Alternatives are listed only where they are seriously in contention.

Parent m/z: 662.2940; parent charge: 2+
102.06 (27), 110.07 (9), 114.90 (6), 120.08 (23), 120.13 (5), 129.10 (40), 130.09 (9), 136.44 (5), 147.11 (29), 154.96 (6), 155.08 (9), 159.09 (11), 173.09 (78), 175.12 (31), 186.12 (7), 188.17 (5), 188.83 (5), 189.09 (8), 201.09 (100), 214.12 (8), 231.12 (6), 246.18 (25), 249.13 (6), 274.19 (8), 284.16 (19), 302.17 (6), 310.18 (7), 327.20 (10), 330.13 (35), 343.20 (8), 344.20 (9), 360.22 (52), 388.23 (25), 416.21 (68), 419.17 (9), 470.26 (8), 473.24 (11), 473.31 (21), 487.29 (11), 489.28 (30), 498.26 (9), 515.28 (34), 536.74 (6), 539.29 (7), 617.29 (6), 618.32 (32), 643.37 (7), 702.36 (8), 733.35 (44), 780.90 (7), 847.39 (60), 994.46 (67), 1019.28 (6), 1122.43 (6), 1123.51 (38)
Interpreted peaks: imm. E (102.06), imm. F (120.08), a2 (173.09), y1 (175.12), int(NV-CO) (186.12), b2 (201.09), int(NV) (214.12), y2 (274.19), b3 (330.13), y3 (388.23), y4 (489.28), y5 (618.32), y6 (733.35), y7 (847.39), y8 (994.46), y9 (1123.51)
Peptide: AEEFNDETNVR
Confidence in the match: confident, 99%
Not ruled out: none close
Theoretical neutral mass: 1322.5739 Da
Bond coverage: 9 of 10
Protein match: Transcriptional regulator ATRX (ATRX, P46100)
Protein positions: 2099-2109
Organism: Homo sapiens
Neutral mass: 1322.573 Da

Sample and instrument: The material is from Homo sapiens. Recorded for this sample: run type: fraction series; strain: Hep3B; material: cells; health: hepatocellular carcinoma; method: Q Exactive, data-dependent LC-MS/MS; fraction: fraction 6. Fragmentation = HCD.